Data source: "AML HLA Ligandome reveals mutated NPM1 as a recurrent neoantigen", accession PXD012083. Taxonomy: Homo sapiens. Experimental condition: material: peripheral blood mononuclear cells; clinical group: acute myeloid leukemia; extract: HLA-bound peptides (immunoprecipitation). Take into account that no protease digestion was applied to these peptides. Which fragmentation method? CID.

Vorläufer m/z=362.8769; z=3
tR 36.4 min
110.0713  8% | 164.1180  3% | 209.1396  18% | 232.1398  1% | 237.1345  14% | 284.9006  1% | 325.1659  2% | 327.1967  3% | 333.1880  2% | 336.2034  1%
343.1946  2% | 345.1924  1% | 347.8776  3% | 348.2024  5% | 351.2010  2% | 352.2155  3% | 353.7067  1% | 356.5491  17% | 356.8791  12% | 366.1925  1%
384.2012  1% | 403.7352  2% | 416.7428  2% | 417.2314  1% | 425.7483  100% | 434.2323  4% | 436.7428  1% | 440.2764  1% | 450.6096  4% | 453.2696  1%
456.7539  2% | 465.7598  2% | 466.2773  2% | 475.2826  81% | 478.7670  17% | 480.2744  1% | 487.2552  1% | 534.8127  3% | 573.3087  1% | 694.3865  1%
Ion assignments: 232.14 y2 +GR | 333.19 y3 +T | 434.23 y4 +T | 352.22 y6 2+ +LR | 425.75 y7 2+ +F | 475.28 y8 2+ +V | 237.13 b2 +HV | 384.20 b3 +F | 327.20 b5 2+ +LR | 456.75 b8 2+ +TTG | 573.31 y5-NH3 | 416.74 y7-H2O 2+ | 417.23 y7-NH3 2+ | 466.28 y8-H2O 2+ | 366.19 b3-H2O | 209.14 a2 | 110.07 imm H
ID: HVFLRTTGR
Confidence: very high
Other possibilities: nothing close
Modified residues: none | Calculated monoisotopic mass: 1085.6094 Da | Precursor mass error: -0.5 ppm | Intensity explained: 74% | Bonds covered: 7 of 8 | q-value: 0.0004 | Protein: Inositol 1,4,5-trisphosphate-gated calcium channel ITPR1 (ITPR1, Q14643) | Organism: Homo sapiens